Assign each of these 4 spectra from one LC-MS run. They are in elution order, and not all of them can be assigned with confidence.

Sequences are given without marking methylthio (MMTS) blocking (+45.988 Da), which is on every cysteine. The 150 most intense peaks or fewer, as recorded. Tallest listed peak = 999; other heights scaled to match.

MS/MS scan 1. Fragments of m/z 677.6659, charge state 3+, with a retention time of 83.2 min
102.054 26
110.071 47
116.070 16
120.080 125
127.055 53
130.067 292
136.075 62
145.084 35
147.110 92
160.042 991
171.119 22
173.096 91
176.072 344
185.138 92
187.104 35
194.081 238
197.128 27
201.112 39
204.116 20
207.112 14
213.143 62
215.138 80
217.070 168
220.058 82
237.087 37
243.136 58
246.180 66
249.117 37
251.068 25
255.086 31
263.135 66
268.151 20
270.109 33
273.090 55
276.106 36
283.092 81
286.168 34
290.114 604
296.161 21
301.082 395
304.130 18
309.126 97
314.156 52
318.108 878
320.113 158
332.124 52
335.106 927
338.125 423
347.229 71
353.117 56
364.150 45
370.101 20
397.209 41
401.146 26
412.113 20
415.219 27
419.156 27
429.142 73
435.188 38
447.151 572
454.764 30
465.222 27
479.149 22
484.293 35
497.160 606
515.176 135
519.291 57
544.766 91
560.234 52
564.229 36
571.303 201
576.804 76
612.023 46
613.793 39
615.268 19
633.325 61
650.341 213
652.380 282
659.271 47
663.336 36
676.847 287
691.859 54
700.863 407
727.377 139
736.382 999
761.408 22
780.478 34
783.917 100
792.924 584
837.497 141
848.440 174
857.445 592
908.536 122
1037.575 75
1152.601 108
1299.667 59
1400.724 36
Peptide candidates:
1. DW(ox)EIATFDEAGKPAHTVK 0.75
Peak annotations:
102.054,E immonium
110.071,H immonium
120.080,F immonium
147.110,y1
215.138,internal EI-CO
243.136,internal EI
246.180,y2
290.114,a2
304.130,internal W(ox)E-CO
318.108,b2
332.124,internal W(ox)E
347.229,y3
364.150,internal TFD
415.219,internal EIAT
419.156,a3
429.142,b3-H2O
435.188,internal ATFD
447.151,b3
484.293,y4
519.291,y10++
560.234,b4
576.804,y11++
650.341,y12++
652.380,y6
691.859,y13-H2O++
700.863,y13++
727.377,y14-H2O++
736.382,y14++
780.478,y7
783.917,y15-H2O++
792.924,y15++
837.497,y8
848.440,y16-H2O++
857.445,y16++
908.536,y9
1037.575,y10
1152.601,y11
1299.667,y12
1400.724,y13

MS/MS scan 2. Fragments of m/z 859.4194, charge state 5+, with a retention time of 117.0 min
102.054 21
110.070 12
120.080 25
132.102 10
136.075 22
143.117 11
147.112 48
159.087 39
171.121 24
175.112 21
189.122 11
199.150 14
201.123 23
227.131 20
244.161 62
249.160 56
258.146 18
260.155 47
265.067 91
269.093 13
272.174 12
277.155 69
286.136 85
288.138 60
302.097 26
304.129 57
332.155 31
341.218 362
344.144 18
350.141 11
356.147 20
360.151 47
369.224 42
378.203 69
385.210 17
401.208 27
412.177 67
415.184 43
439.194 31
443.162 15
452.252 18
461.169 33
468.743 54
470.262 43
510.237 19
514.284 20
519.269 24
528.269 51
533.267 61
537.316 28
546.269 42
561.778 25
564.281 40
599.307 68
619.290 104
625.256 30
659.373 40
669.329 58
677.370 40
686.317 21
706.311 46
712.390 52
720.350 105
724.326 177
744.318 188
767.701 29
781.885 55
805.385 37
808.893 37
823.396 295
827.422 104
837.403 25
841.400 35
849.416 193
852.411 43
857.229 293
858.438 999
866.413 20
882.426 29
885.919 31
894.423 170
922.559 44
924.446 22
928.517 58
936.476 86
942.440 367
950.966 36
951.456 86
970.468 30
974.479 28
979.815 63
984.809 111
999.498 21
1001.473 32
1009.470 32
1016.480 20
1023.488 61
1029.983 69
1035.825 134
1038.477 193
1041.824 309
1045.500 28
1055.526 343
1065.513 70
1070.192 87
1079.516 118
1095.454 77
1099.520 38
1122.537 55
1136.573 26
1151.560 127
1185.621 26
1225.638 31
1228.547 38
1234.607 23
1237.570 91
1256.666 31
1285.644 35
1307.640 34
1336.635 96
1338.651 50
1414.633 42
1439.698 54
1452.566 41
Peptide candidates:
1. ETHAADVVLEGDVPEEFKGPHSPQPVGEN(deam)GLLDDLEEPPK via the M+1 peak 0.60
2. ETHAADVVLEGDVPEEFKGPHSPQPVGENGLLDDLEEPPK via the M+2 peak 0.25
The 1 Da shift has two readings: isotope or deamidation.
Peak annotations (best match):
102.054,a1
110.070,H immonium
120.080,F immonium
147.112,y1
244.161,y2
302.097,internal EGD
304.129,b6-H2O++
341.218,y3
344.144,internal LDD
350.141,b3-H2O
356.147,internal PEE
385.210,internal ADVV
415.184,internal LEGD
439.194,b4
452.252,y4-H2O
468.743,b9++
470.262,y4
510.237,b5
519.269,y9-H2O++
528.269,y9++
533.267,b10++
561.778,b11++
599.307,y5
619.290,b12++
625.256,b6
706.311,b7-H2O
712.390,y6
724.326,b7
781.885,b15++
805.385,b8-H2O
823.396,b8
827.422,y7
924.446,y8-H2O
936.476,b9
942.440,y8
974.479,y18++
984.809,b28+++
1009.470,y19-NH3++
1055.526,y9
1065.513,b10
1122.537,b11
1225.638,y11
1237.570,b12
1336.635,b13

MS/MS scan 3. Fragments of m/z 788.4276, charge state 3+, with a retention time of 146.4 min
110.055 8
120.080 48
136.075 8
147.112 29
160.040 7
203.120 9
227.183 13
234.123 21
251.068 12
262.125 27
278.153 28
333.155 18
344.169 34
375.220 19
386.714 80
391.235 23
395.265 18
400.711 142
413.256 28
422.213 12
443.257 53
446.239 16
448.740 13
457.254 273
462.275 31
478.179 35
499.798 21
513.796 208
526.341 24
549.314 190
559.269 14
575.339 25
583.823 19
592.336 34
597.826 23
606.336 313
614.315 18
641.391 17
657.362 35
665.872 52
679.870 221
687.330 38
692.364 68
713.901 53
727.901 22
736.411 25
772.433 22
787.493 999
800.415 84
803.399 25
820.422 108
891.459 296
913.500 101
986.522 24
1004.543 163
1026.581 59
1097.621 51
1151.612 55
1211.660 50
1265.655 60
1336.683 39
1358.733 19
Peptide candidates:
1. NGLHHQILLANFLAQTEALMK via the M+1 peak 0.99
Peak annotations:
120.080,F immonium
147.112,y1
278.153,y2
333.155,internal ANF
344.169,b6++
391.235,y3
400.711,b7++
422.213,b4
446.239,internal LANF
448.740,b8-NH3++
457.254,b8++
462.275,y4
513.796,b9++
549.314,b10++
559.269,b5
597.826,b11-NH3++
606.336,b11++
679.870,b12++
687.330,b6
692.364,y6
727.901,b13-NH3++
736.411,b13++
800.415,b7
803.399,y7-NH3
820.422,y7
891.459,y8
913.500,b8
986.522,b18++
1004.543,y9
1026.581,b9
1097.621,b10
1151.612,y10
1211.660,b11
1265.655,y11
1336.683,y12
1358.733,b12

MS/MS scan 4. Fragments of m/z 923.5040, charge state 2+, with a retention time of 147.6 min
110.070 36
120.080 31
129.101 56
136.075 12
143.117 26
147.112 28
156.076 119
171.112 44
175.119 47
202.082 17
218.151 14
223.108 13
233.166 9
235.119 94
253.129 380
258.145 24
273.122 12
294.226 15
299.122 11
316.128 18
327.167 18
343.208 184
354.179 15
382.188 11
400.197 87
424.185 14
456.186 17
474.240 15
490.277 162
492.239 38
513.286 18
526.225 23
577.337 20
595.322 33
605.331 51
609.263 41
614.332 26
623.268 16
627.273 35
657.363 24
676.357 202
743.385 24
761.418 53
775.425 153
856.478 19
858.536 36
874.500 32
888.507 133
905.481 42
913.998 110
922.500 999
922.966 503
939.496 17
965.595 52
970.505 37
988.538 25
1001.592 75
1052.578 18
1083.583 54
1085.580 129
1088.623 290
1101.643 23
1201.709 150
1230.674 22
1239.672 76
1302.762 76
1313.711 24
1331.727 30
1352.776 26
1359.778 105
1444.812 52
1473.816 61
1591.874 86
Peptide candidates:
1. VASNNGTISLLVWFPAR via the M+1 peak 0.99
Peak annotations:
120.080,F immonium
143.117,a2
171.112,b2
175.119,y1
202.082,internal SN
258.145,b3
273.122,internal ASN
343.208,y3
354.179,b4-H2O
490.277,y4
526.225,b6-NH3
627.273,b7-NH3
676.357,y5
775.425,y6
888.507,y7
913.998,p-H2O++
939.496,b10-H2O
1001.592,y8
1052.578,b11-H2O
1088.623,y9
1201.709,y10
1302.762,y11
1359.778,y12
1473.816,y13

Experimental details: The sample originates from Heligmosomoides polygyrus bakeri. The study compares the excretory-secretory proteins of Heligmosomoides polygyrus bakeri fourth-stage larvae, males and females, that developed in mice with dextran sulphate sodium-induced colitis or in untreated control mice. Larvae were collected six days after infection, cultured by sex, and their secreted proteins identified by LC-MS/MS. The sample: material: excretory-secretory products; time: L4 stage (6 days post infection). Protease: trypsin. Analysis was carried out on LTQ Orbitrap Elite.